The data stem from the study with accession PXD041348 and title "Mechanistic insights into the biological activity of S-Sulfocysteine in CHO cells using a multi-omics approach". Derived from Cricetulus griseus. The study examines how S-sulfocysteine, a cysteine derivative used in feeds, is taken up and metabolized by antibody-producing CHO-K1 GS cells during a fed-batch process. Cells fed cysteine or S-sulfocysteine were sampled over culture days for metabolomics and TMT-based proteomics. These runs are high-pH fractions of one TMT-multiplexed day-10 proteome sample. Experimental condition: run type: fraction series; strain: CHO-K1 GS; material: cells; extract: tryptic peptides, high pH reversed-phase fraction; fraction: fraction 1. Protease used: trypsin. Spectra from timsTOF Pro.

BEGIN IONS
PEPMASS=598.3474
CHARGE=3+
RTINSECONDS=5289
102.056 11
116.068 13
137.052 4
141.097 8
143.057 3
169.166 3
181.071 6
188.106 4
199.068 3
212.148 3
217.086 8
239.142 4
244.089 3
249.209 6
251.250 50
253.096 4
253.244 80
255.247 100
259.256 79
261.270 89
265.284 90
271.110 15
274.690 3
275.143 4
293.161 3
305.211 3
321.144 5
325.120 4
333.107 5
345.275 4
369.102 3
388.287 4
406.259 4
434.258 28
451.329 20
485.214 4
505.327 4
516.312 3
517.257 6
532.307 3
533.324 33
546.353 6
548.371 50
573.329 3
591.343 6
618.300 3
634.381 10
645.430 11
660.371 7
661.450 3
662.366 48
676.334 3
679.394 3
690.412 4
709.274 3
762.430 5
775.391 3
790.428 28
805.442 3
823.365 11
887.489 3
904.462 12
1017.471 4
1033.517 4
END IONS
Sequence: [TMTpro]-EVEQNEVIPK[TMTpro] (prob. 0.99)
Molecular formula: C67[13C]14H135N15[15N]4O25 | Error: -1.3 ppm | Explained intensity: 26% | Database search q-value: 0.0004 | Taxon: Cricetulus griseus | Observed mass: 1792.020 Da
What each peak is:
102.06: E immonium
274.69: y2++
305.21: whole tag
406.26: a1
434.26: b1
505.33: a2
533.32: b2
548.37: y2
634.38: a3
661.45: y3
662.37: b3
762.43: a4
790.43: b4
904.46: b5
1033.52: b6